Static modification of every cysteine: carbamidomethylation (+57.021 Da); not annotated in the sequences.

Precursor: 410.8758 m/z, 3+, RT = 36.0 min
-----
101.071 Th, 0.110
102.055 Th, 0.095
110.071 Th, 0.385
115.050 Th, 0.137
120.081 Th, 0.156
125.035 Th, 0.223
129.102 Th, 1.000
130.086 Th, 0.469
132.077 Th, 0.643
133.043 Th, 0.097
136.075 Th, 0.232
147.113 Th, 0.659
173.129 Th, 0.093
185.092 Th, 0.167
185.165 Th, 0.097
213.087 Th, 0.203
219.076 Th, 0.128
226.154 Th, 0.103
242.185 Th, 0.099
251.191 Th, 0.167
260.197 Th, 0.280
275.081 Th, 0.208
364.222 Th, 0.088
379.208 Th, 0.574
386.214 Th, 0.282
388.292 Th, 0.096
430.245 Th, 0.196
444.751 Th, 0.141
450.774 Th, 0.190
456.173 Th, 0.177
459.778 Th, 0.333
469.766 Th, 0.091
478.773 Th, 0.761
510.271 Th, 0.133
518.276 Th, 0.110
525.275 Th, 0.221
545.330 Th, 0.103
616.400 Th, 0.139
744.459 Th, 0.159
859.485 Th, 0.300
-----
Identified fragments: 147.113 [y1 +K] | 260.197 [y2 +I] | 388.292 [y3 +K] | 251.191 [y4²⁺ +L] | 616.400 [y5 +D] | 744.459 [y6 +Q] | 859.485 [y7 +D] | 430.245 [y7²⁺] | 478.773 [y8²⁺ +P] | 275.081 [b2 +NC] | 129.102 [y1-H2O] | 130.086 [y1-NH3] | 242.185 [y2-H2O] | 364.222 [y6-NH3²⁺] | 469.766 [y8-H2O²⁺] | 456.173 [internal PDQD] | 101.071 [immonium Q] | 133.043 [immonium C(cam)]
ID: NCPDQDLKIK - firm, 99%
Elemental formula: C51H87N15O18S; Mass error: -1.5 ppm; Matched intensity: 52%; Bond coverage: 8 of 9; Protein: Calcium-dependent secretion activator 1 (CADPS, Q9ULU8); Position in protein: 502-511; Neutral mass: 1229.606 Da

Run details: The sample material stems from Homo sapiens. Recorded for this sample: material: brain; extract: sarkosyl-insoluble fraction; method: label-free LC-MS/MS, Q Exactive Plus. Proteins were digested with trypsin. Fragmentation method: HCD.